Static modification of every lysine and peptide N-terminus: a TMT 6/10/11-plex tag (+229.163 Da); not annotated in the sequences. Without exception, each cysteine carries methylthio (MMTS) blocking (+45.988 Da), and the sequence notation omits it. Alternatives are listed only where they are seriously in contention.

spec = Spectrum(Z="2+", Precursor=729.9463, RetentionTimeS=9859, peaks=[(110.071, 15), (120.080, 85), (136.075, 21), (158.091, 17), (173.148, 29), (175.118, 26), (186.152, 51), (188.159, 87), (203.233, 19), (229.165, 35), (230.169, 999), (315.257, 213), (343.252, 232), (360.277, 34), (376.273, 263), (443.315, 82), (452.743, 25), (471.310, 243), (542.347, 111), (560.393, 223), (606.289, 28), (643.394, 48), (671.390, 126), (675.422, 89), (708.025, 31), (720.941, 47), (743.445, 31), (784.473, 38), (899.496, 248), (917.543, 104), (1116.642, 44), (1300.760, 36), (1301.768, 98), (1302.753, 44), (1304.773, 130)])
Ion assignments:
376.27: y1 +K
560.39: y3 +AL
675.42: y4 +D
917.54: y6 +EI
1116.64: y8 +QA
343.25: b1 +L
471.31: b2 +Q
542.35: b3 +A
671.39: b4 +E
784.47: b5 +I
899.50: b6 +D
315.26: a1
443.32: a2
643.39: a4
720.94: prec-18^2
230.17: cleaved tag
Leading candidate: LQAEIDALK, 0.99
Modifications: only the fixed ones | Precursor error: -5.4 ppm | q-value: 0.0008 | Order not shown by the fragments: A7-L8

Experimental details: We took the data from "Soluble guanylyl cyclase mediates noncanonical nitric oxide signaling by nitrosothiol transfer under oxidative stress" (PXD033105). Species in the dataset: Mus musculus and Rattus norvegicus. Protease: trypsin. Spectra were acquired on Q Exactive HF.